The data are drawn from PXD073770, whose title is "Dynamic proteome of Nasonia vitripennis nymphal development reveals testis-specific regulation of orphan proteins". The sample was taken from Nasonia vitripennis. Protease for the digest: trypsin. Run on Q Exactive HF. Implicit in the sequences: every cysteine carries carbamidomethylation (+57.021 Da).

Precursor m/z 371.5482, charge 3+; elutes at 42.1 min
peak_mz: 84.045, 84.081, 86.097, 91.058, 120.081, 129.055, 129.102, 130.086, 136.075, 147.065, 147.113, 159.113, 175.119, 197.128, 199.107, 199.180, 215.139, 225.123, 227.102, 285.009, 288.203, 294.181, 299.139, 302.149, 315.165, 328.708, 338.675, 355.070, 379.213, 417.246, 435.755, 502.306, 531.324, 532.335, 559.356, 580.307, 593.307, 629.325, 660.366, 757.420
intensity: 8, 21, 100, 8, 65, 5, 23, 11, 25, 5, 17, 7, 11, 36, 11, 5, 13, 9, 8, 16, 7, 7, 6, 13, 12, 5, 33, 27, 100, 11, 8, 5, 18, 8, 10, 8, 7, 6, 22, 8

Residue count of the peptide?
9 residues.

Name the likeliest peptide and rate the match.
ELLPEIRDK
Match confidence: 0.99
Competing matches: none close

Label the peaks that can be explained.
mz,ion
147.11,y1 +K
531.32,y4 +IRD
660.37,y5 +E
757.42,y6 +P
379.21,y6²⁺
435.76,y7²⁺ +L
129.10,y1-H2O
130.09,y1-NH3
225.12,b2-H2O
417.25,b7-H2O²⁺
215.14,a2
199.11,internal PE-CO
227.10,internal PE
84.05,immonium E-H2O
84.08,immonium K-NH3
86.10,immonium L/I

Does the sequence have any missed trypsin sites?
1 altogether: after R7.

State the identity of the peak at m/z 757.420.
m/z 757.420 corresponds to y6, i.e. the last 6 residues (PEIRDK), charge 1+.

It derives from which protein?
Tetratricopeptide SHNi-TPR domain-containing protein (100121842, A0A7M7GFB5), residues 340 to 348.

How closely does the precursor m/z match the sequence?
Using the theoretical m/z of 371.5485, one obtains an error of -0.9 ppm.